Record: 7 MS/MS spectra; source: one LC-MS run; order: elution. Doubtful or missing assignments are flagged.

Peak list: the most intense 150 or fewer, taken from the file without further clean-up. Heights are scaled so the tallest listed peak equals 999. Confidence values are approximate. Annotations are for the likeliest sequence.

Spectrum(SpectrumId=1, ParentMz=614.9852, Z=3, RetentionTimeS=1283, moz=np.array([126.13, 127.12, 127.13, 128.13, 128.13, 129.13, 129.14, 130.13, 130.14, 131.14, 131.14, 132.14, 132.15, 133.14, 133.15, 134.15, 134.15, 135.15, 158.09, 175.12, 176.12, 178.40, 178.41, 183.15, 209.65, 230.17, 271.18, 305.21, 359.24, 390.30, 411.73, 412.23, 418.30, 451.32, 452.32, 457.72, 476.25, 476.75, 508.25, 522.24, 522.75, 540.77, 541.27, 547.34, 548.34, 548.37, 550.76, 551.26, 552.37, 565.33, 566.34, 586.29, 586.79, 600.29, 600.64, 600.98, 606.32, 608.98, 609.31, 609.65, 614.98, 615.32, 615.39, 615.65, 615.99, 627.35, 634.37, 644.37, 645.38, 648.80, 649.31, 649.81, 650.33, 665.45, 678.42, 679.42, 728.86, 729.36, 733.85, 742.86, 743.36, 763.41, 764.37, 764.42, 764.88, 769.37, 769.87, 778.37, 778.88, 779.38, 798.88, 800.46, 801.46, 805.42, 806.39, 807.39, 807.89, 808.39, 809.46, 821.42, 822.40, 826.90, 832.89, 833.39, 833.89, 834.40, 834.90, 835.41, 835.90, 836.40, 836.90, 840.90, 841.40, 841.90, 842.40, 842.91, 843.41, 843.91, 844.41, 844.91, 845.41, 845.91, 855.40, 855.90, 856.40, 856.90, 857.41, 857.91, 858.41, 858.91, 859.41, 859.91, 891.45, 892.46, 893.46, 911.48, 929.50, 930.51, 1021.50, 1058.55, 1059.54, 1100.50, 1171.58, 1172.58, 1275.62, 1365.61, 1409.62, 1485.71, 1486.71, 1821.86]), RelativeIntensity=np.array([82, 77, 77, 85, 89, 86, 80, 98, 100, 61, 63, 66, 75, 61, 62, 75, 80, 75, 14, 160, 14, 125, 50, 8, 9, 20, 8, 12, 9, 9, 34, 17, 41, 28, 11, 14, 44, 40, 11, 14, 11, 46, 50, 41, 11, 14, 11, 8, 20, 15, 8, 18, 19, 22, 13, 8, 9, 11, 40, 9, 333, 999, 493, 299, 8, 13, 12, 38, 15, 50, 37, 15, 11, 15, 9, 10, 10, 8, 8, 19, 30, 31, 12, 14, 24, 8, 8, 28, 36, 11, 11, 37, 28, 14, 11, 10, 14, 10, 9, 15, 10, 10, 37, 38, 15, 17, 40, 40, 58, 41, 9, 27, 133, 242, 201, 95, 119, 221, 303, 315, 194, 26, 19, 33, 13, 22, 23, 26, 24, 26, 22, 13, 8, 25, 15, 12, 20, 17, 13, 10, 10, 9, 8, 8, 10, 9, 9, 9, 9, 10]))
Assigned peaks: 175.12 -> y1+ +R, 359.24 -> y3+ +AI, 644.37 -> y6+ +PST, 800.46 -> y8+ +GV, 476.25 -> y9++ +E[Cation:Na], 540.77 -> y10++ +E, 648.80 -> y12++ +SE, 418.30 -> b1+ +[TMTpro]-L, 547.34 -> b2+ +E, 634.37 -> b3+ +S, 763.41 -> b4+ +E, 892.46 -> b5+ +E, 1100.50 -> b7+ +E[Cation:Na]G, 158.09 -> y1-NH3+, 271.18 -> y2-NH3+, 627.35 -> y6-NH3+, 390.30 -> a1+, 608.98 -> p-H2O+++, 614.98 -> p+++, 305.21 -> tag ion, 126.13 -> tag reporter, 127.12 -> tag reporter, 127.13 -> tag reporter, 128.13 -> tag reporter, 128.13 -> tag reporter, 129.13 -> tag reporter, 129.14 -> tag reporter, 130.13 -> tag reporter, 130.14 -> tag reporter, 131.14 -> tag reporter, 131.14 -> tag reporter, 132.14 -> tag reporter, 132.15 -> tag reporter, 133.14 -> tag reporter, 133.15 -> tag reporter, 134.15 -> tag reporter, 134.15 -> tag reporter, 135.15 -> tag reporter, 176.12 -> y1+ M+1, 476.75 -> y9++ M+1, 541.27 -> y10++ M+1, 548.34 -> b2+ M+1, 645.38 -> y6+ M+1, 649.31 -> y12++ M+1, 649.81 -> y12++ M+2, 764.42 -> b4+ M+1, 801.46 -> y8+ M+1, 893.46 -> b5+ M+1
Shortlist:
1. [TMTpro]-LESEEEGVPSTAIR plus a sodium ion in place of a proton (+21.982 Da), site not determined - fairly high, 90%

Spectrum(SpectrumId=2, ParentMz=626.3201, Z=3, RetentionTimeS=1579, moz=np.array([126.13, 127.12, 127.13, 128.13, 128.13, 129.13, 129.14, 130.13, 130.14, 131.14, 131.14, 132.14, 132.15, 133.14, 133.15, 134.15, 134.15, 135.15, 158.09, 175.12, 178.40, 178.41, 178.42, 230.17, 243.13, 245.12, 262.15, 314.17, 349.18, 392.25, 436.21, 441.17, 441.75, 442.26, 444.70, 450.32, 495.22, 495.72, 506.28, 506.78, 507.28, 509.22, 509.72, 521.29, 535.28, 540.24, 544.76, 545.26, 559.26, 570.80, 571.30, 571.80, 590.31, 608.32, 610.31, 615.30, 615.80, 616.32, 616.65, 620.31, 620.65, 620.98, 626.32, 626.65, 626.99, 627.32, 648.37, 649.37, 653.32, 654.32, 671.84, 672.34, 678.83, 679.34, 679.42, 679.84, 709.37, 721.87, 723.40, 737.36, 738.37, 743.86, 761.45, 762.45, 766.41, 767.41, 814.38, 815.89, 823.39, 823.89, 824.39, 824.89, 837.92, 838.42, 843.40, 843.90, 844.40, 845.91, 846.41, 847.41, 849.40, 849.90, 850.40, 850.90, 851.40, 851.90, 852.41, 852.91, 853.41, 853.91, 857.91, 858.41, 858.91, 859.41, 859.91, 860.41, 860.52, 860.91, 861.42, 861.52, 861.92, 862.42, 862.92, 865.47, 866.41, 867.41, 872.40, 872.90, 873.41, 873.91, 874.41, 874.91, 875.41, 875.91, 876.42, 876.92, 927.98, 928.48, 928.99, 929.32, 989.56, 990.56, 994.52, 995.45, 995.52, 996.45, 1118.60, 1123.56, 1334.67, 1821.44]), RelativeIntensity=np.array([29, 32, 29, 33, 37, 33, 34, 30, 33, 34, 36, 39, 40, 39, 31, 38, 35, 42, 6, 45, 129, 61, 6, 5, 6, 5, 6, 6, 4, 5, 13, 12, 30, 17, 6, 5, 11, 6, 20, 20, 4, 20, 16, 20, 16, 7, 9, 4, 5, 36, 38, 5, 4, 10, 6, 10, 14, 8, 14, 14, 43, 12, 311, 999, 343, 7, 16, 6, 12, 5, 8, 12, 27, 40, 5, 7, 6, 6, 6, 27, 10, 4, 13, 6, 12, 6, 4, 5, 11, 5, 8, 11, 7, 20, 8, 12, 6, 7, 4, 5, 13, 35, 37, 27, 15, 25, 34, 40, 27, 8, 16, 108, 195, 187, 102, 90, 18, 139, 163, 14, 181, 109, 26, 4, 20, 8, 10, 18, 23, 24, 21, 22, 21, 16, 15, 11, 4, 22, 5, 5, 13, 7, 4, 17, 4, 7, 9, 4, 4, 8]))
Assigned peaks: 175.12 -> y1+ +R, 262.15 -> y2+ +S, 349.18 -> y3+ +S, 436.21 -> y4+ +S, 535.28 -> y5+ +V, 648.37 -> y6+ +L, 761.45 -> y7+ +L, 860.52 -> y8+ +V, 506.28 -> y9++ +E[Cation:Na], 570.80 -> y10++ +E, 678.83 -> y12++ +SE, 392.25 -> b1+ +[TMTpro]-S, 521.29 -> b2+ +E, 608.32 -> b3+ +S, 737.36 -> b4+ +E, 866.41 -> b5+ +E, 158.09 -> y1-NH3+, 245.12 -> y2-NH3+, 994.52 -> y9-NH3+, 1123.56 -> y10-NH3+, 590.31 -> b3-H2O+, 709.37 -> a4+, 620.31 -> p-H2O+++, 620.65 -> p-NH3+++, 626.32 -> p+++, 126.13 -> tag reporter, 127.12 -> tag reporter, 127.13 -> tag reporter, 128.13 -> tag reporter, 128.13 -> tag reporter, 129.13 -> tag reporter, 129.14 -> tag reporter, 130.13 -> tag reporter, 130.14 -> tag reporter, 131.14 -> tag reporter, 131.14 -> tag reporter, 132.14 -> tag reporter, 132.15 -> tag reporter, 133.14 -> tag reporter, 133.15 -> tag reporter, 134.15 -> tag reporter, 134.15 -> tag reporter, 135.15 -> tag reporter, 506.78 -> y9++ M+1, 507.28 -> y9++ M+2, 571.30 -> y10++ M+1, 571.80 -> y10++ M+2, 620.98 -> p-NH3+++ M+1, 649.37 -> y6+ M+1, 679.34 -> y12++ M+1, 679.84 -> y12++ M+2, 738.37 -> b4+ M+1, 762.45 -> y7+ M+1, 861.52 -> y8+ M+1, 867.41 -> b5+ M+1, 995.52 -> y9-NH3+ M+1
Shortlist:
1. [TMTpro]-SESEEEVLLVSSSR and a sodium ion in place of a proton (+21.982 Da), position not fixed by the fragments - fairly high, 90%

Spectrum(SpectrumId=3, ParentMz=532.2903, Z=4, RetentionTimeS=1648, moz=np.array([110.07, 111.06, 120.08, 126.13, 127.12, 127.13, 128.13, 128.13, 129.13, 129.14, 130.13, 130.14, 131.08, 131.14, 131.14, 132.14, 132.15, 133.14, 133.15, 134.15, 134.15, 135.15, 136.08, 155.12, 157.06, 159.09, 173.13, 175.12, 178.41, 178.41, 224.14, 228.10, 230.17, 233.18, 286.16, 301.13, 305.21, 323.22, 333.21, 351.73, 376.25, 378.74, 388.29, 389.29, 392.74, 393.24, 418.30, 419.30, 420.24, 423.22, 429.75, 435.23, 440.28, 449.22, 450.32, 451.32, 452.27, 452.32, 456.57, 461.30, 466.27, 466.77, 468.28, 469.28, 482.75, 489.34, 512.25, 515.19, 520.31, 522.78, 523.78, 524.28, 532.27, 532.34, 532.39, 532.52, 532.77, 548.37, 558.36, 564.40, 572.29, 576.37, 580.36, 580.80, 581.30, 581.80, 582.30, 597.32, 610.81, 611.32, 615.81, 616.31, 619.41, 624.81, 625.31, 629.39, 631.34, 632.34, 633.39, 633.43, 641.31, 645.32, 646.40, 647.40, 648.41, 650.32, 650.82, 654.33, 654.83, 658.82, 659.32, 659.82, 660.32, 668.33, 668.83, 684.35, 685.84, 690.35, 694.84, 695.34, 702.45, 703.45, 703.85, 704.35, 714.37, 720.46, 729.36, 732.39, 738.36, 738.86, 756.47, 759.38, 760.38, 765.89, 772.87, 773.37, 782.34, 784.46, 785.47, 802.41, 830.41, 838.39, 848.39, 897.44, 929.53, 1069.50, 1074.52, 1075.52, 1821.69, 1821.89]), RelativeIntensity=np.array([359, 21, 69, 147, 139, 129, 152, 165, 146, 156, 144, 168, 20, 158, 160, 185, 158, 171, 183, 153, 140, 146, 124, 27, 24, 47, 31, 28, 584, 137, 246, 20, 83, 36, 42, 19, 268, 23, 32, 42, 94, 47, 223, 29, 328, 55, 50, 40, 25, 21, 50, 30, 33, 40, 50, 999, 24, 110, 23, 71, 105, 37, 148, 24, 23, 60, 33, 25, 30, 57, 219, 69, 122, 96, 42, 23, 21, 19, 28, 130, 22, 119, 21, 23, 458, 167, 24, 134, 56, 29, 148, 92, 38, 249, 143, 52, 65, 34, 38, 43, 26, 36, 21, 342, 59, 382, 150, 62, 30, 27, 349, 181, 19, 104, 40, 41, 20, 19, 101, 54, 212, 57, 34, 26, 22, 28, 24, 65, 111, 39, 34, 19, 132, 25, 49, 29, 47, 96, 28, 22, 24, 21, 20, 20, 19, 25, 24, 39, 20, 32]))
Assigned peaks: 451.32 -> y1+ +K[TMTpro], 564.40 -> y2+ +L, 633.43 -> y3+ +S[Dehydrated], 720.46 -> y4+ +S, 376.25 -> b1+ +[TMTpro]-A, 489.34 -> b2+ +I, 576.37 -> b3+ +S, 647.40 -> b4+ +A, 784.46 -> b5+ +H, 392.74 -> b5++, 466.27 -> b6++ +F, 523.78 -> b7++ +D, 581.30 -> b8++ +D, 624.81 -> b9++ +S, 668.33 -> b10++ +S, 703.85 -> b11++ +A, 702.45 -> y4-H2O+, 351.73 -> y4-H2O++, 558.36 -> b3-H2O+, 629.39 -> b4-H2O+, 572.29 -> b8-H2O++, 615.81 -> b9-H2O++, 659.32 -> b10-H2O++, 694.84 -> b11-H2O++, 738.36 -> b12-H2O++, 772.87 -> b13-H2O++, 548.37 -> a3+, 619.41 -> a4+, 756.47 -> a5+, 157.06 -> int SS[Dehydrated], 228.10 -> int ASS[Dehydrated], 515.19 -> int HFDD, 110.07 -> H immonium, 120.08 -> F immonium, 305.21 -> tag ion, 126.13 -> tag reporter, 127.12 -> tag reporter, 127.13 -> tag reporter, 128.13 -> tag reporter, 128.13 -> tag reporter, 129.13 -> tag reporter, 129.14 -> tag reporter, 130.13 -> tag reporter, 130.14 -> tag reporter, 131.14 -> tag reporter, 131.14 -> tag reporter, 132.14 -> tag reporter, 132.15 -> tag reporter, 133.14 -> tag reporter, 133.15 -> tag reporter, 134.15 -> tag reporter, 134.15 -> tag reporter, 135.15 -> tag reporter, 393.24 -> b5++ M+1, 452.32 -> y1+ M+1, 466.77 -> b6++ M+1, 524.28 -> b7++ M+1, 581.80 -> b8++ M+1, 582.30 -> b8++ M+2, 616.31 -> b9-H2O++ M+1, 625.31 -> b9++ M+1, 648.41 -> b4+ M+1, 659.82 -> b10-H2O++ M+1, 660.32 -> b10-H2O++ M+2, 668.83 -> b10++ M+1, 695.34 -> b11-H2O++ M+1, 703.45 -> y4-H2O+ M+1, 704.35 -> b11++ M+1, 738.86 -> b12-H2O++ M+1, 773.37 -> b13-H2O++ M+1, 785.47 -> b5+ M+1
Shortlist:
1. [TMTpro]-AISAHFDDSSASS[Dehydrated]LK[TMTpro] - low, 40%
2. [TMTpro]-AISAHFDDSSAS[Dehydrated]SLK[TMTpro] - low, 40%
3. [TMTpro]-AISAHFDDSS[Dehydrated]ASSLK[TMTpro] - very low, 5%

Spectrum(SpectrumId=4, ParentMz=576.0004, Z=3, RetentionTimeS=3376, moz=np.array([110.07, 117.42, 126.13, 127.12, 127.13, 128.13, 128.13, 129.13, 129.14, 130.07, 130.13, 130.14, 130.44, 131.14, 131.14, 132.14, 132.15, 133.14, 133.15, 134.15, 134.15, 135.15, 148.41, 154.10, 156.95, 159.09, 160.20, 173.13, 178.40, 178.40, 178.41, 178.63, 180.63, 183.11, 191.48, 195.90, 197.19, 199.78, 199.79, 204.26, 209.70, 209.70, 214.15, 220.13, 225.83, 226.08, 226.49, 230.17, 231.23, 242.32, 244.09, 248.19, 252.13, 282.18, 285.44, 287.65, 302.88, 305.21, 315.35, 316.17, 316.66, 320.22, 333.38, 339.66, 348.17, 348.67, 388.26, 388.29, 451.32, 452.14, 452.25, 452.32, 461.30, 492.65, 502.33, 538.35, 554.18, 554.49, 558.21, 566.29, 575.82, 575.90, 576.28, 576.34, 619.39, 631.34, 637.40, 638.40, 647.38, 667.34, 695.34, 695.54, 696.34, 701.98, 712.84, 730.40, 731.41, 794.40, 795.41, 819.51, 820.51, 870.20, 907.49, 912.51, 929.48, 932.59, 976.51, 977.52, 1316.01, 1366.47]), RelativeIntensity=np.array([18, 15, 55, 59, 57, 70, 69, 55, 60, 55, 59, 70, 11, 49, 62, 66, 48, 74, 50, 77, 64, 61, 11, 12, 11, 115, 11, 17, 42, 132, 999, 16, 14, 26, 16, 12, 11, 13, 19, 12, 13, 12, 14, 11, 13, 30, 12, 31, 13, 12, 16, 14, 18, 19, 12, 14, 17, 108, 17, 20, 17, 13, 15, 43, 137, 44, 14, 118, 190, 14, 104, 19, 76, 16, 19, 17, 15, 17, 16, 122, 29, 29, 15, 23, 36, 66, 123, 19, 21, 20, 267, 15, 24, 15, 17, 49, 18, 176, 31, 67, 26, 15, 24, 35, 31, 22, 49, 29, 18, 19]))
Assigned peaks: 451.32 -> y1+ +K[TMTpro], 637.40 -> y2+ +W, 819.51 -> y4+ +S[Dehydrated]L, 932.59 -> y5+ +I, 452.25 -> b1+ +[TMTpro]-M[Oxidation], 566.29 -> b2+ +N, 695.34 -> b3+ +E, 794.40 -> b4+ +V, 907.49 -> b5+ +I, 976.51 -> b6+ +S[Dehydrated], 619.39 -> y2-H2O+, 631.34 -> b3-CH4SO+, 730.40 -> b4-CH4SO+, 912.51 -> b6-CH4SO+, 667.34 -> a3+, 282.18 -> int VIS[Dehydrated], 159.09 -> W immonium, 305.21 -> tag ion, 126.13 -> tag reporter, 127.12 -> tag reporter, 127.13 -> tag reporter, 128.13 -> tag reporter, 128.13 -> tag reporter, 129.13 -> tag reporter, 129.14 -> tag reporter, 130.13 -> tag reporter, 130.14 -> tag reporter, 131.14 -> tag reporter, 131.14 -> tag reporter, 132.14 -> tag reporter, 132.15 -> tag reporter, 133.14 -> tag reporter, 133.15 -> tag reporter, 134.15 -> tag reporter, 134.15 -> tag reporter, 135.15 -> tag reporter, 452.32 -> y1+ M+1, 638.40 -> y2+ M+1, 696.34 -> b3+ M+1, 731.41 -> b4-CH4SO+ M+1, 795.41 -> b4+ M+1, 820.51 -> y4+ M+1, 977.52 -> b6+ M+1
Shortlist:
1. [TMTpro]-M[Oxidation]NEVIS[Dehydrated]LWK[TMTpro] - fairly high, 90%
Explained intensity: 52%

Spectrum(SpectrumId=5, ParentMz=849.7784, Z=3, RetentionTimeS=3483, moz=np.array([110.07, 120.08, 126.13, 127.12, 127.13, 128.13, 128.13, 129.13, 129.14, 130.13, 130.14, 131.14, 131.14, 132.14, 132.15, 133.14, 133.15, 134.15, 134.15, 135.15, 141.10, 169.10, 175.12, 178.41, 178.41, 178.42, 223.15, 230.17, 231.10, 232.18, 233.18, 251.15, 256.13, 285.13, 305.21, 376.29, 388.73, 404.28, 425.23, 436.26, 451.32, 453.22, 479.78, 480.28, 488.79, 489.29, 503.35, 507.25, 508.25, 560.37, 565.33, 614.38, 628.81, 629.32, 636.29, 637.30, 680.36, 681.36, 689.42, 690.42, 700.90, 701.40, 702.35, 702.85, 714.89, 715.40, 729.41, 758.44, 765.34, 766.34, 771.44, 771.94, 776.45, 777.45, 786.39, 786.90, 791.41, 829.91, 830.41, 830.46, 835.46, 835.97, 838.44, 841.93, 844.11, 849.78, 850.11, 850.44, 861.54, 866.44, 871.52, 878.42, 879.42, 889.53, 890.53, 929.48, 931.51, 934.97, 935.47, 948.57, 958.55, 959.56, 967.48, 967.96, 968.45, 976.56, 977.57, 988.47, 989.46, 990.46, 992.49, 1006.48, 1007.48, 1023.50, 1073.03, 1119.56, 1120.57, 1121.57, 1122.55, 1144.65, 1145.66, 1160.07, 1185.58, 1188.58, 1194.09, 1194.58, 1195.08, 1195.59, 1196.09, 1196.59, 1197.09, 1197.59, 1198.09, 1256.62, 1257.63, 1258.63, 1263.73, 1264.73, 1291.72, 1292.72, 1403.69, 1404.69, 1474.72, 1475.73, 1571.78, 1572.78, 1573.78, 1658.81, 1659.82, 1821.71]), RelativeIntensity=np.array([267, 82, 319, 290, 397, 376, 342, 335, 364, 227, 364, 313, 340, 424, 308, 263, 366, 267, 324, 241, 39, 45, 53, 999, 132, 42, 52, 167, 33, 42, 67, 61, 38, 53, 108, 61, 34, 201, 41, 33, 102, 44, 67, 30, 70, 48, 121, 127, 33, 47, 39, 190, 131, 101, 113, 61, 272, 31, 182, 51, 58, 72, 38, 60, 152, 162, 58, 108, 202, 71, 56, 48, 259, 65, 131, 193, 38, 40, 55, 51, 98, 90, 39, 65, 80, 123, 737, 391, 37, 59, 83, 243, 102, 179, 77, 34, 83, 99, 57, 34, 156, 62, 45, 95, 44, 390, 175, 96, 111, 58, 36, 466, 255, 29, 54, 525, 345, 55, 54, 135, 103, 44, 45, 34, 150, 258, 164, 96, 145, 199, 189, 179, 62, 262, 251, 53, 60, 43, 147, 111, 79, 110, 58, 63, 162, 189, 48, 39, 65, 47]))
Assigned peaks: 175.12 -> y1+ +R, 507.25 -> y5+, 636.29 -> y6+ +E, 765.34 -> y7+ +E, 878.42 -> y8+ +L, 1006.48 -> y9+ +Q, 1119.56 -> y10+ +L, 1256.62 -> y11+ +H, 628.81 -> y11++, 1403.69 -> y12+ +F, 702.35 -> y12++, 1474.72 -> y13+ +A, 1571.78 -> y14+ +P, 786.39 -> y14++, 1658.81 -> y15+ +S, 829.91 -> y15++, 404.28 -> b1+ +[TMTpro]-V, 503.35 -> b2+ +V, 560.37 -> b3+ +G, 689.42 -> b4+ +E, 776.45 -> b5+ +S, 889.53 -> b6+ +L, 976.56 -> b7+ +S, 1144.65 -> b9+ +PA, 1291.72 -> b10+ +F, 714.89 -> b11++ +H, 771.44 -> b12++ +L, 835.46 -> b13++ +Q, 988.47 -> y9-H2O+, 989.46 -> y9-NH3+, 758.44 -> b5-H2O+, 871.52 -> b6-H2O+, 958.55 -> b7-H2O+, 376.29 -> a1+, 861.54 -> a6+, 948.57 -> a7+, 1263.73 -> a10+, 844.11 -> p-NH3+++, 849.78 -> p+++, 141.10 -> int PA-CO, 169.10 -> int PA, 223.15 -> int HL-CO, 251.15 -> int HL, 256.13 -> int SPA, 285.13 -> int FH, 453.22 -> int PAFH, 110.07 -> H immonium, 120.08 -> F immonium, 305.21 -> tag ion, 126.13 -> tag reporter, 127.12 -> tag reporter, 127.13 -> tag reporter, 128.13 -> tag reporter, 128.13 -> tag reporter, 129.13 -> tag reporter, 129.14 -> tag reporter, 130.13 -> tag reporter, 130.14 -> tag reporter, 131.14 -> tag reporter, 131.14 -> tag reporter, 132.14 -> tag reporter, 132.15 -> tag reporter, 133.14 -> tag reporter, 133.15 -> tag reporter, 134.15 -> tag reporter, 134.15 -> tag reporter, 135.15 -> tag reporter, 508.25 -> y5+ M+1, 629.32 -> y11++ M+1, 637.30 -> y6+ M+1, 690.42 -> b4+ M+1, 702.85 -> y12++ M+1, 715.40 -> b11++ M+1, 766.34 -> y7+ M+1, 771.94 -> b12++ M+1, 777.45 -> b5+ M+1, 786.90 -> y14++ M+1, 830.41 -> y15++ M+1, 835.97 -> b13++ M+1, 879.42 -> y8+ M+1, 890.53 -> b6+ M+1, 959.56 -> b7-H2O+ M+1, 977.57 -> b7+ M+1, 990.46 -> y9-NH3+ M+1, 1007.48 -> y9+ M+1, 1120.57 -> y10+ M+1, 1121.57 -> y10+ M+2, 1145.66 -> b9+ M+1, 1257.63 -> y11+ M+1, 1258.63 -> y11+ M+2, 1264.73 -> a10+ M+1, 1292.72 -> b10+ M+1, 1404.69 -> y12+ M+1, 1475.73 -> y13+ M+1, 1572.78 -> y14+ M+1, 1573.78 -> y14+ M+2, 1659.82 -> y15+ M+1
Shortlist:
1. [TMTpro]-VVGESLSPAFHLQLEESTGSR - fairly high, 90%
Explained intensity: 71%

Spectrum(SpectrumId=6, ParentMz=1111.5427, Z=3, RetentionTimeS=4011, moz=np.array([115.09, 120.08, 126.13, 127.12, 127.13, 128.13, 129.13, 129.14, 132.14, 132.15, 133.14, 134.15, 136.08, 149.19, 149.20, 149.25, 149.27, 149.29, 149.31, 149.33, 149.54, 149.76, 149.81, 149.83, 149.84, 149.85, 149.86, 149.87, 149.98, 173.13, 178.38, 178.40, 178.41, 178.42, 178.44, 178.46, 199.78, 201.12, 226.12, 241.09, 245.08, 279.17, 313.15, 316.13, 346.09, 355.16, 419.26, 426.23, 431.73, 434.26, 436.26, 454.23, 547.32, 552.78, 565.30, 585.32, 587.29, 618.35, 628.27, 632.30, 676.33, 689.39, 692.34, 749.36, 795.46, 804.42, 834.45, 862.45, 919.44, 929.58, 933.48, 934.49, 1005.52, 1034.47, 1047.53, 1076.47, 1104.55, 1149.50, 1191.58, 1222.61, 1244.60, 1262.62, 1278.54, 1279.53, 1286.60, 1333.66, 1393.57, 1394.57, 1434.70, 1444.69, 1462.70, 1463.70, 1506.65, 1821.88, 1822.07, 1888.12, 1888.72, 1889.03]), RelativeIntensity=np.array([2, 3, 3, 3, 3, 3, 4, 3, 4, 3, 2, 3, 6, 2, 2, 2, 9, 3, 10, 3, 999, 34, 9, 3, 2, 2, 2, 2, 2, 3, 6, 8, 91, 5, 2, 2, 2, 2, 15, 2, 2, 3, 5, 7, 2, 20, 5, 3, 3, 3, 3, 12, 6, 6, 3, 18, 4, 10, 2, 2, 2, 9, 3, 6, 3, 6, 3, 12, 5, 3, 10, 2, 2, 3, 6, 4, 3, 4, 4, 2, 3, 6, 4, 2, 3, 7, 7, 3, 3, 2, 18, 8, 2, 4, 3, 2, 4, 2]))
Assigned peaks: 585.32 -> y5+, 795.46 -> y7+ +PL, 434.26 -> b1+ +[TMTpro]-E, 692.34 -> b3+ +EE, 749.36 -> b4+ +G, 862.45 -> b5+ +L, 933.48 -> b6+ +A, 1047.53 -> b7+ +N, 1104.55 -> b8+ +G, 1191.58 -> b9+ +S, 1262.62 -> b10+ +A, 1333.66 -> b11+ +A, 1462.70 -> b12+ +E, 1244.60 -> b10-H2O+, 1444.69 -> b12-H2O+, 834.45 -> a5+, 1434.70 -> a12+, 136.08 -> Y immonium, 126.13 -> tag reporter, 127.12 -> tag reporter, 127.13 -> tag reporter, 128.13 -> tag reporter, 129.13 -> tag reporter, 129.14 -> tag reporter, 132.14 -> tag reporter, 132.15 -> tag reporter, 133.14 -> tag reporter, 134.15 -> tag reporter, 934.49 -> b6+ M+1, 1463.70 -> b12+ M+1
Shortlist:
1. [TMTpro]-EEEGLANGSAAEPAM[Oxidation]PNTYGVEPLPQEVL - low, 55%

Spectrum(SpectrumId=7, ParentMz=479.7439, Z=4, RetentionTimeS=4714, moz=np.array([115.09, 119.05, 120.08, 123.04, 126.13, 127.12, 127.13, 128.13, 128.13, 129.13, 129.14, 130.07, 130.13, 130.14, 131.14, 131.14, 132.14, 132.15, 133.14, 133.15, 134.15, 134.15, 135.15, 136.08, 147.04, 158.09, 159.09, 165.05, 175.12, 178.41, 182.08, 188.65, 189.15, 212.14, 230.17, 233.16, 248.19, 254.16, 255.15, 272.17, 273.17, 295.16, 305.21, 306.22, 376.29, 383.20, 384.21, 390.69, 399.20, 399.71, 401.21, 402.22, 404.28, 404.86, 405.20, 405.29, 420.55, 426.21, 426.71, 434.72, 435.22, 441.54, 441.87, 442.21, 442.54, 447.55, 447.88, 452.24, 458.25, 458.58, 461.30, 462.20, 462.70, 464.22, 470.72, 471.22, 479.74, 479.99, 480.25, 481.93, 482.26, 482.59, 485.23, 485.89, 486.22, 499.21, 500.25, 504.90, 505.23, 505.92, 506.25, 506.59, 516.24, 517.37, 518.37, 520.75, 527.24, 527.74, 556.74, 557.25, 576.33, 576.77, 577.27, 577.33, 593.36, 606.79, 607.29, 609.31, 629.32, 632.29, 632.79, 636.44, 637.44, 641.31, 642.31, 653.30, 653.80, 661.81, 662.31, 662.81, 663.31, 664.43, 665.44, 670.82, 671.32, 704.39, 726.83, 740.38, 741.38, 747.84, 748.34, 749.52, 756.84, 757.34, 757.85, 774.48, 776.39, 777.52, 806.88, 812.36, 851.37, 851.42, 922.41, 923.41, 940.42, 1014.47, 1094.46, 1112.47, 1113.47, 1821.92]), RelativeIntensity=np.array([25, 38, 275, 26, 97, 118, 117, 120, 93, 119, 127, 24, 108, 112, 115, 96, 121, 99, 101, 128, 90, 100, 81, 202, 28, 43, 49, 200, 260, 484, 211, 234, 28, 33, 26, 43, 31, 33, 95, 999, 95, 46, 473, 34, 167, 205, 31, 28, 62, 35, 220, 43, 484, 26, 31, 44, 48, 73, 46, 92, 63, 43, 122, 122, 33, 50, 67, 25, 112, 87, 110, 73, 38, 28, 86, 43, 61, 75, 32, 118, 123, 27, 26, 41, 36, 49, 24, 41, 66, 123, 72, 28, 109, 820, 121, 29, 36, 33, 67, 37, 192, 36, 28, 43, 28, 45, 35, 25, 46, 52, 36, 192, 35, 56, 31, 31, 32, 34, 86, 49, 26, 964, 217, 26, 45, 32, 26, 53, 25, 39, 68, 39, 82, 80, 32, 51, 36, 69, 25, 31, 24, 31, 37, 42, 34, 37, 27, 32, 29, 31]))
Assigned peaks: nothing assigned
Shortlist: unassigned

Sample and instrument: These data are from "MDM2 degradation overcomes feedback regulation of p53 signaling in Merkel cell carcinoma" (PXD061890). Sample origin: Homo sapiens. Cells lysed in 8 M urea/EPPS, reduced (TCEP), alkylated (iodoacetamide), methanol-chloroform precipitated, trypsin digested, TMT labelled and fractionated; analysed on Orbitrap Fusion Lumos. Digested with trypsin. Acquisition: HCD on Orbitrap Fusion Lumos.